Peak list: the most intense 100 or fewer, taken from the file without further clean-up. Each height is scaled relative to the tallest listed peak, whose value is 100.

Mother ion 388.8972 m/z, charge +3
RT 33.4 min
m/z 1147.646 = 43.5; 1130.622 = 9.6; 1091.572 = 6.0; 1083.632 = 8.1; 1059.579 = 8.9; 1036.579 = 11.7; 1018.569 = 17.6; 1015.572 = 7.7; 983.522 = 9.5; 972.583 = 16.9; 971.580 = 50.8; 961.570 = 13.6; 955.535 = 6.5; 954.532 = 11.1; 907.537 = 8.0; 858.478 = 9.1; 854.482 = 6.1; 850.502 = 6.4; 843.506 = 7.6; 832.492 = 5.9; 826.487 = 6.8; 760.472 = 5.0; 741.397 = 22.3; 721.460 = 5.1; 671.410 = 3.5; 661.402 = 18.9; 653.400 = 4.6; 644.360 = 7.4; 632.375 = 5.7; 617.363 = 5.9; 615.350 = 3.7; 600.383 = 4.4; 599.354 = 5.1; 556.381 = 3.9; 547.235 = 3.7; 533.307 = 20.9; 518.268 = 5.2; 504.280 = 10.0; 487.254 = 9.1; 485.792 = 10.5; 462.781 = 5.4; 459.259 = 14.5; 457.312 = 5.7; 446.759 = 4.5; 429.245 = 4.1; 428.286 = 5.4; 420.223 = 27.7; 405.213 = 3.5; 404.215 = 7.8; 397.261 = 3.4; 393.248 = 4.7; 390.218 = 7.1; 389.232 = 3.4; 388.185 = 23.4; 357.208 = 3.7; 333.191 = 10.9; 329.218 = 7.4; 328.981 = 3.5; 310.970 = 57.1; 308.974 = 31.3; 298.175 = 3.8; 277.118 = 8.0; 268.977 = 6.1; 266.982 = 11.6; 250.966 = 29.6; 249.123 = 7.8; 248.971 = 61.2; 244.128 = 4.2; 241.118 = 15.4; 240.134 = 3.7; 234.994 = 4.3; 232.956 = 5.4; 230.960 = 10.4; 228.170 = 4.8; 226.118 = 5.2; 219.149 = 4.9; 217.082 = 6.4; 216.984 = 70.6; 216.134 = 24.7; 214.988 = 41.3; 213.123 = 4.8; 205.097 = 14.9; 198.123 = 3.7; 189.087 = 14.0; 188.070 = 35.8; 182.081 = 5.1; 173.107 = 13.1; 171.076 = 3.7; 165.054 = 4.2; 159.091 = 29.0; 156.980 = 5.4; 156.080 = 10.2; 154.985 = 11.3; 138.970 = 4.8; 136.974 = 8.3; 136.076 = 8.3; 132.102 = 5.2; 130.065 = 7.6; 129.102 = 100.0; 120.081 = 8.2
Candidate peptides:
1) KEFVKISKW (99%)
Molecular formula: C57H89N13O13
Calculated mass: 1163.6703 Da
Share of listed intensity explained: 18%
Backbone bonds with an ion: 8 of 8
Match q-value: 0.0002
Protein match: Midasin (MDN1, Q9NU22)
Taxon: Homo sapiens
Fragment annotation: imm. W (159.091) | y3 (420.223) | y4 (533.307) | y5 (661.402) | y8-H2O (1018.569) | b2-NH3 (241.118) | y1 (205.097) | y8 (1036.579) | y2 (333.191) | b4 (504.280) | b4-NH3 (487.254) | imm. F (120.081) | y7 (907.537) | b7 (832.492) | b5 (632.375) | y6 (760.472) | b4-NH3^2 (244.128) | b2-H2O (240.134) | b5-NH3 (615.350) | b3 (405.213)

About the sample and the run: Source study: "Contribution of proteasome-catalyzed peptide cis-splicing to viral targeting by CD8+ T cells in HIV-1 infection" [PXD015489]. Source organism: Homo sapiens. The peptides were analyzed without enzymatic digestion. Instrument | Orbitrap Fusion Lumos.